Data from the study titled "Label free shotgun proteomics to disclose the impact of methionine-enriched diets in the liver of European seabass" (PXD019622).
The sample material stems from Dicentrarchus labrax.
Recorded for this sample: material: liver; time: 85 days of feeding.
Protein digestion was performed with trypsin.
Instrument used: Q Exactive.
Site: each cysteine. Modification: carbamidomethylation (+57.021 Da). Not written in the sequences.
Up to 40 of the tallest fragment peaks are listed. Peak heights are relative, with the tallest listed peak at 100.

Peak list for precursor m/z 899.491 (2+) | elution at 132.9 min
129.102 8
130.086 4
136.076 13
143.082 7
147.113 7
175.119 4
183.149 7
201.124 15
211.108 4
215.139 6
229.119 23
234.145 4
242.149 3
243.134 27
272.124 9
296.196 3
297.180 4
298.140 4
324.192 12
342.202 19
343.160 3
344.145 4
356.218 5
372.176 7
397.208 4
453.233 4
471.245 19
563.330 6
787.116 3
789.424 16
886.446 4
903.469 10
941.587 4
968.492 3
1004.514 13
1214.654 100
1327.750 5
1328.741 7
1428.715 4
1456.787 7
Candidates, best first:
* EVIELPLTNPELFQR	0.99
Modifications: none
Formula: C82H132N20O25
Calculated monoisotopic mass: 1796.9672 Da
Explained intensity: 73%
Cleavages seen: 9 of 14
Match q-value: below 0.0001
From protein: 26S proteasome regulatory subunit 10B (psmc6, A0A8C4NTF4)
Residues: 147-161
Residues the ladder does not order: E1-V2, P6-L7, P10-E11, L12-Q14
Labelled peaks: y1 175.119, a2 201.124, b2-H2O 211.108, internal LT 215.139, b2 229.119, internal IE 243.134, b3-H2O 324.192, b3 342.202, internal IEL 356.218, b4-H2O 453.233, b4 471.245, y4 563.330, y6 789.424, y7-NH3 886.446, y7 903.469, y8 1004.514, y10 1214.654, y11 1327.750, y12 1456.787